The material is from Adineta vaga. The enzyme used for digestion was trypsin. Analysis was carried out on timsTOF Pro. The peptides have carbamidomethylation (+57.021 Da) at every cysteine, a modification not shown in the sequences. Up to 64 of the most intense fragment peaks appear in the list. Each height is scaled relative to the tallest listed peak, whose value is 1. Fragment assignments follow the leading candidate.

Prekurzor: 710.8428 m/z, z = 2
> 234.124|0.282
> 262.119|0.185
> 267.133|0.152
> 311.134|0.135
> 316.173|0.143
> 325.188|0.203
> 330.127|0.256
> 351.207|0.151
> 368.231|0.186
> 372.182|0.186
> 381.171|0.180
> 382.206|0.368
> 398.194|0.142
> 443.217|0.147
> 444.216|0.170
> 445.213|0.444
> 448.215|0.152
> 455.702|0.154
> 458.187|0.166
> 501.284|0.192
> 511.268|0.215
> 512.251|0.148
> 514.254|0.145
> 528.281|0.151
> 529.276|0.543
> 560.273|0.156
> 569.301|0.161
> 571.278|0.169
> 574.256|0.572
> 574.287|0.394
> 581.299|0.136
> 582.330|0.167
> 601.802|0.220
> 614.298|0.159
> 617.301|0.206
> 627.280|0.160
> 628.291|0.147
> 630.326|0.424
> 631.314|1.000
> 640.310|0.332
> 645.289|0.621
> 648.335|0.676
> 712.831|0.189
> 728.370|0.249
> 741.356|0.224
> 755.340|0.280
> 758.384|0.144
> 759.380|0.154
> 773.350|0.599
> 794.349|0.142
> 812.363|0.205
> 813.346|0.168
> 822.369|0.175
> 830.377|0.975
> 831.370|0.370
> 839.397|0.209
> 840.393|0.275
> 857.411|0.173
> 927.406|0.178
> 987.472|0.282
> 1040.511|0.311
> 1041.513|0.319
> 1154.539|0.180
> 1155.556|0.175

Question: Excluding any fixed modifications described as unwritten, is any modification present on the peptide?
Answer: None to report.

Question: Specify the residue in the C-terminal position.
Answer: T = threonine.

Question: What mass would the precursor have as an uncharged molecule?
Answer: M = (m/z − 1.00728) × 2 = 1419.671 Da.

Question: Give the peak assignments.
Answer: y2 at 267.133, y3 at 381.171, y6 at 648.335, b3 at 316.173, b4 at 445.213, b5 at 574.256, b6 at 645.289, b7 at 773.350, b8 at 830.377, b9 at 927.406, b10 at 1040.511, b11 at 1154.539, y5-NH3 at 574.287, y6-H2O at 630.326, y6-NH3 at 631.314, y7-H2O at 758.384, y7-NH3 at 759.380, b6-H2O at 627.280, b7-H2O at 755.340, b8-H2O at 812.363, b8-NH3 at 813.346, internal NF-CO at 234.124, internal NF at 262.119, internal PIN at 325.188, internal EEA at 330.127, internal GPIN at 382.206, internal LEEA at 443.217, internal EEAQ at 458.187, b10 13C at 1041.513

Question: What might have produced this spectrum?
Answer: AMLEEAQGPINFT (confidence 99%)

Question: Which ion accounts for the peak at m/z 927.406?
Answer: Ion: b9. m/z: 927.406. Corresponds to the first 9 residues (AMLEEAQGP), charge 1+.